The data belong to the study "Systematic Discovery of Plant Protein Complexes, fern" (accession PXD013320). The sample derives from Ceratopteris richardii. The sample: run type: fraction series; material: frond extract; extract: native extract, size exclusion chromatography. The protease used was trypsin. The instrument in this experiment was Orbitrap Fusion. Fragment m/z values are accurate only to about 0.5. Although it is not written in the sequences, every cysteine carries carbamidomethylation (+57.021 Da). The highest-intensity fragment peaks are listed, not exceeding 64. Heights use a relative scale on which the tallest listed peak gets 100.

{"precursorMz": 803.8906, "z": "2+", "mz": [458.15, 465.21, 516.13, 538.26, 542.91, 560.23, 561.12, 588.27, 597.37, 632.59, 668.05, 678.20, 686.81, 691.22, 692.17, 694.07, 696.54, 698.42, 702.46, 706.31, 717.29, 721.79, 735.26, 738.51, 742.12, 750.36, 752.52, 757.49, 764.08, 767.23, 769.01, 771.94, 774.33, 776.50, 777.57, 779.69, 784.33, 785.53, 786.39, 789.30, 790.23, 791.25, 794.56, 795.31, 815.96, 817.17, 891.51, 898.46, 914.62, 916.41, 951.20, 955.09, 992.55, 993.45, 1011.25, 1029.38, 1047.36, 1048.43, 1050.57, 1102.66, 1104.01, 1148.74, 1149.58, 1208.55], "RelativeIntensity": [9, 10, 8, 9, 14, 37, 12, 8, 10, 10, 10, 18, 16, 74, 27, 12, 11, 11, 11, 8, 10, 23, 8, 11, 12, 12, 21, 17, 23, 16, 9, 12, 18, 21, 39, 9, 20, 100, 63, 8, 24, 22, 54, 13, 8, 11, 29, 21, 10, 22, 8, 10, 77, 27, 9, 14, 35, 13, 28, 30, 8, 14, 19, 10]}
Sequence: DSAGQGVTTVMPTSQK
Estimated probability: 99%
Modifications: none | Matched intensity: 38% | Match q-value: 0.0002 | Protein match: methylmalonate-semialdehyde dehydrogenase (CoA acylating) (KP509_19G023700, A0A8T2SKJ3) | Order not fixed by the main ion series: D1-G6, P12-K16
Annotation:
* 516.13 = b6
* 560.23 = y5
* 561.12 = y5 isotope
* 691.22 = y6
* 692.17 = y6 isotope
* 789.30 = a9
* 790.23 = y7
* 794.56 = precursor-18^2
* 817.17 = b9
* 891.51 = y8
* 898.46 = b10-18
* 916.41 = b10
* 992.55 = y9
* 993.45 = y9 isotope
* 1029.38 = b11-18
* 1047.36 = b11
* 1048.43 = b11 isotope